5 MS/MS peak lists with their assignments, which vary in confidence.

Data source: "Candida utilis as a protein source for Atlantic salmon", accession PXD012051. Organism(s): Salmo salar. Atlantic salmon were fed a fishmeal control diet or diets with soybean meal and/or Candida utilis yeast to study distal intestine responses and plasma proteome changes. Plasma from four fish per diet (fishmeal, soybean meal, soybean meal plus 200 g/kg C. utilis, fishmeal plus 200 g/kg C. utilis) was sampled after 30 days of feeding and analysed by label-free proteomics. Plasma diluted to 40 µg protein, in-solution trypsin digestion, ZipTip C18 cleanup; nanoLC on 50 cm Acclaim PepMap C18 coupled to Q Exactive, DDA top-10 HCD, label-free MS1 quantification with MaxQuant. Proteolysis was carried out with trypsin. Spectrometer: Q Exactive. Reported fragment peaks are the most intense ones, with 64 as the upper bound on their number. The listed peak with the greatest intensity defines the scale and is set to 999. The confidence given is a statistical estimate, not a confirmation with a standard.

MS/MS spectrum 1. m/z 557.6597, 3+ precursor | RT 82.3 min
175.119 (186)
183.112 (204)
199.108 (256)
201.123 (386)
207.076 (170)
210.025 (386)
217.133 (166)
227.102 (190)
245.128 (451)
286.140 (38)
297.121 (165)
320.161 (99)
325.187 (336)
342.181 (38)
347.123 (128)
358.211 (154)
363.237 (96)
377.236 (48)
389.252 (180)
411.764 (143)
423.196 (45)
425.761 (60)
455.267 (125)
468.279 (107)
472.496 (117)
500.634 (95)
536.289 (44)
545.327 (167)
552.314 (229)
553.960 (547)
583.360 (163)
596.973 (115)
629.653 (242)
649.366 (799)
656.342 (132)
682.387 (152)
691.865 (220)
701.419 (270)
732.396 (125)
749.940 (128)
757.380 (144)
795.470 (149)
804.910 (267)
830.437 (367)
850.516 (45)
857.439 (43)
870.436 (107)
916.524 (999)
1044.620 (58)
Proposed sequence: ATPPFIKPGLPYTIR (prob. 99%)
Theoretical neutral mass: 1669.9556 Da
Precursor neutral mass: 1669.957 Da
Cleavage: one end was not made by the enzyme
Marked peaks:
916.524 → y8
649.366 → y5
325.187 → y5^2
701.419 → y12^2
552.314 → y4
175.119 → y1
389.252 → y3
583.360 → PPFIK internal
358.211 → PFI internal
749.940 → y13^2
455.267 → b9^2
1044.620 → y9
342.181 → PPF internal

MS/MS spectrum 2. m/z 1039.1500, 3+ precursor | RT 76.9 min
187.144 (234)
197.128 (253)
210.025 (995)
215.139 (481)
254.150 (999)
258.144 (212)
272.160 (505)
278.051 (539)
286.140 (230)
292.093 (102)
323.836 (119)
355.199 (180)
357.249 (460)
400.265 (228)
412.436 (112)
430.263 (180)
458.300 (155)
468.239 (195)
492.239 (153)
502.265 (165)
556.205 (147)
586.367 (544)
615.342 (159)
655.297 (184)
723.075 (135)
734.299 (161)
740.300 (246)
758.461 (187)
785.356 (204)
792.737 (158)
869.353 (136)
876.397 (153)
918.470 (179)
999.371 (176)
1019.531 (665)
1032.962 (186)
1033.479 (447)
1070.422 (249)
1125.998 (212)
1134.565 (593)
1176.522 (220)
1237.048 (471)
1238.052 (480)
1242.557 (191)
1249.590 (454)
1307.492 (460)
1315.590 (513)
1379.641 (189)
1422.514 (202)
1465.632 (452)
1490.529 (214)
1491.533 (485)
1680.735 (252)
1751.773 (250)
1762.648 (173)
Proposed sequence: LTGLTFMTN(deam)ANAQASQSEDDTC(cam)TASVRPK (prob. 80%); alternatively LTGLTFMTNAN(deam)AQASQSEDDTC(cam)TASVRPK (prob. 10%)
Precursor neutral mass: 3114.428 Da
Marked peaks (best match):
254.150 → b3-H2O
1019.531 → y9
1134.565 → y10
586.367 → y5
1315.590 → y24^2
272.160 → b3
215.139 → b2
1249.590 → y11
1465.632 → y13
1033.479 → p-NH3^3
197.128 → b2-H2O
1680.735 → y15
1751.773 → y16
187.144 → a2
400.265 → y3
1176.522 → y22^2
258.144 → ASV internal
1125.998 → y21^2
758.461 → y7
1032.962 → y19^2
918.470 → y8
615.342 → b6-H2O
876.397 → y16^2

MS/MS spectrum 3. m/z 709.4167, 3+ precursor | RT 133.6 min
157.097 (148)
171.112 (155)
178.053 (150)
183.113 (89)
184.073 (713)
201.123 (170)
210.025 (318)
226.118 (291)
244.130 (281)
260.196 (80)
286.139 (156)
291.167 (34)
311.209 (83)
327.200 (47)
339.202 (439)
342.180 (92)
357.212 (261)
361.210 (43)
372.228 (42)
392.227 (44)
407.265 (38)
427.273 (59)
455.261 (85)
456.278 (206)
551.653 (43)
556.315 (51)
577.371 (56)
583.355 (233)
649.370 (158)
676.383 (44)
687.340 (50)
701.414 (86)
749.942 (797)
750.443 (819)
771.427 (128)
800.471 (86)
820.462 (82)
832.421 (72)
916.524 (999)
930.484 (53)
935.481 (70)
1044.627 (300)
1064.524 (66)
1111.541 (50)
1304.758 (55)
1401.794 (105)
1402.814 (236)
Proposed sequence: (carb)-LSLVATPPFIKPGLPYTIR (prob. 90%)
Theoretical neutral mass: 2125.2299 Da
Precursor neutral mass: 2125.228 Da
Marked peaks:
916.524 → y8
750.443 → y13^2+i
749.942 → y13^2
339.202 → b3-H2O
1044.627 → y9
226.118 → b2-H2O
244.130 → b2
357.212 → b3
456.278 → b4
201.123 → SL internal
649.370 → y5
171.112 → VA internal
157.097 → b1
342.180 → PPF internal
183.113 → SL-H2O internal
701.414 → y12^2
800.471 → y14^2
1304.758 → y11
372.228 → y3-NH3

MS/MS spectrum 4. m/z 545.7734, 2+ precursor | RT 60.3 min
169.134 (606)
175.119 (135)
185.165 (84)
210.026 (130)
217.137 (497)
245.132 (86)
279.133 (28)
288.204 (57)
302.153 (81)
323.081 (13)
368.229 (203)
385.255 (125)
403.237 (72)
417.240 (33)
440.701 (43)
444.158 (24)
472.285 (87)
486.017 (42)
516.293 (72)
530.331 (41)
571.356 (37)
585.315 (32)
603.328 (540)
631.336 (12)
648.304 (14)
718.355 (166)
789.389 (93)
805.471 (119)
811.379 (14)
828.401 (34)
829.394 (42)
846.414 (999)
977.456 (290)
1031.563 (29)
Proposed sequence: IMGADSMPIR (prob. 99%)
Theoretical neutral mass: 1089.5311 Da
Precursor neutral mass: 1089.532 Da
Cleavage: one end was not made by the enzyme
Marked peaks:
846.414 → y8
603.328 → y5
217.137 → a2
977.456 → y9
368.229 → y3-NH3
718.355 → y6
175.119 → y1
385.255 → y3
789.389 → y7
245.132 → b2
302.153 → b3
516.293 → y4
288.204 → y2
829.394 → y8-NH3
828.401 → y8-H2O
585.315 → y5-H2O

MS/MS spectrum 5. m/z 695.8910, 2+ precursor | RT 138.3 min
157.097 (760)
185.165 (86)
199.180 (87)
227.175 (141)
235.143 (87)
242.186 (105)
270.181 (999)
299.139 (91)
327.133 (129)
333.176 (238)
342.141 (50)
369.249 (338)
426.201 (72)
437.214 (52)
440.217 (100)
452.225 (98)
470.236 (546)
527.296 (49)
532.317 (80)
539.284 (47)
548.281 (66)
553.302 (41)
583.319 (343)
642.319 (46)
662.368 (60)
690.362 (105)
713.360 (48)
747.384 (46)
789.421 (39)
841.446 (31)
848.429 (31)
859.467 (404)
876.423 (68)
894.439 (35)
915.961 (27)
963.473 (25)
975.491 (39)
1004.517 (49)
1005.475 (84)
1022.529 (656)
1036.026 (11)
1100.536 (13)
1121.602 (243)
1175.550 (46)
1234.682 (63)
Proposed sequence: (carb)-LLVYYILHGEK (prob. 90%)
Theoretical neutral mass: 1389.7656 Da
Precursor neutral mass: 1389.767 Da
Marked peaks:
270.181 → b2
157.097 → b1
1022.529 → y8
470.236 → y4
859.467 → y7
583.319 → y5
369.249 → b3
1121.602 → y9
333.176 → y3
227.175 → IL internal
327.133 → YY internal
242.186 → a2
440.217 → YYI internal
452.225 → y4-H2O
299.139 → YY-CO internal
199.180 → IL-CO internal
532.317 → b4
426.201 → VYY internal
1234.682 → y10
437.214 → LHGE internal
1004.517 → y8-H2O
527.296 → YILH internal
539.284 → LVYY internal
553.302 → YYIL internal